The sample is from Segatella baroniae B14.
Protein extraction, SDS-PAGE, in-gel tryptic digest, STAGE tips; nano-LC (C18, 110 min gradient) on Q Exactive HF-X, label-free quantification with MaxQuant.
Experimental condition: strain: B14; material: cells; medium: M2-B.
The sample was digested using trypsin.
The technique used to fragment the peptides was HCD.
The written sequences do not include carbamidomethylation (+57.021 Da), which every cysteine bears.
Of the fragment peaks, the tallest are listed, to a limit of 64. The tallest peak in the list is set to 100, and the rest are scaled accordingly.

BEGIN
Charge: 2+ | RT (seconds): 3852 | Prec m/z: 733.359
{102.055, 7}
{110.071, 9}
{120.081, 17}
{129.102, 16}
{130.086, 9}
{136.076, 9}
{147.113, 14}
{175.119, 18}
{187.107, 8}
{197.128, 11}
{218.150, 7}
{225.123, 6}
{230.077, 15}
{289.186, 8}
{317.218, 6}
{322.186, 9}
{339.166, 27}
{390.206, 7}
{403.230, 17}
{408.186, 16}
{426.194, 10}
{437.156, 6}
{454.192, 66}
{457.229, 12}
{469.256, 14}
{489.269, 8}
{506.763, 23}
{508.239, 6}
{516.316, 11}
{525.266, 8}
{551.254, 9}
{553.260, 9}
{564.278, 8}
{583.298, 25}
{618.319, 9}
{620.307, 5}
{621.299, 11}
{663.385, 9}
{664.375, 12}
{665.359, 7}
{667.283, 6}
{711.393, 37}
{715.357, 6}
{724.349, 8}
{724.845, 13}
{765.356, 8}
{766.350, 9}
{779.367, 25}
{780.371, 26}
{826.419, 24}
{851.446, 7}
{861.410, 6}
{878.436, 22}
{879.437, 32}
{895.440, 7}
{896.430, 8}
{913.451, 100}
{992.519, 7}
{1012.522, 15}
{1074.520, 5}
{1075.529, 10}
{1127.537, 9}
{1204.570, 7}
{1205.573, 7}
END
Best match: [-17.0265]-QLNDVSDKNFFR
How sure: 99%
Share of listed intensity explained: 57% | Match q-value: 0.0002 | Order not shown by the fragments: Q1-L2
Ion assignments:
- y7, 913.451
- b4, 454.192
- y5, 711.393
- b3, 339.166
- y4, 583.298
- y6, 826.419
- y8^2, 506.763
- y1, 175.119
- immonium F, 120.081
- y8, 1012.522
- internal ND, 230.077
- y3, 469.256
- precursor-17^2, 724.845
- y7^2, 457.229
- a2, 197.128
- y10^2, 621.299
- a4, 426.194
- b5, 553.260
- y2, 322.186
- y9, 1127.537
- internal VS, 187.107
- precursor-18^2, 724.349
- y7-17, 896.430
- a5, 525.266
- y9^2, 564.278
- y7-18, 895.440
- b2, 225.123